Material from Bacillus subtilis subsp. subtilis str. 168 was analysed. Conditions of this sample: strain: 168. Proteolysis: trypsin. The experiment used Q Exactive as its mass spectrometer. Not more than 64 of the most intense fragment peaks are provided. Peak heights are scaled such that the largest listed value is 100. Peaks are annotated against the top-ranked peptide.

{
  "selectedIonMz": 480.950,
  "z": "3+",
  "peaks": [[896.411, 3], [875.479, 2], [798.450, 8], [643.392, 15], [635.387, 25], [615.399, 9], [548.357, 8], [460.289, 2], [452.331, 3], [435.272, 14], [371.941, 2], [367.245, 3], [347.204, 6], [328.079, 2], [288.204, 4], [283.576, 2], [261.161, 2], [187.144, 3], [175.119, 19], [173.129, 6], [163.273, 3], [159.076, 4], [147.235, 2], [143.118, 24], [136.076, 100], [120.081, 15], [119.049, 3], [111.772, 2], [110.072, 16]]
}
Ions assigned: y1 +R 175.119 | y2 +L 288.204 | y3 +F 435.272 | y4 +L 548.357 | y5 +S 635.387 | y6 +Y 798.450 | b3 +RPL 367.245 | b5 +LY 643.392 | b7-H2O 875.479 | a5 615.399 | int(LF) 261.161 | imm(F) 120.081 | imm(Y) 136.076
Plausible peptides:
1. RPLLYYSLFLR (prob. 0.99)
Modifications: none
Molecular formula: C71H109N17O15
Backbone bonds with an ion: 7 of 10
Source protein: Transcription-repair-coupling factor (mfd, P37474)
Position in protein: 358-368
Protein's organism: Bacillus subtilis
Neutral mass: 1439.828 Da
Order not fixed by the main ion series: R1-L3, L4-Y5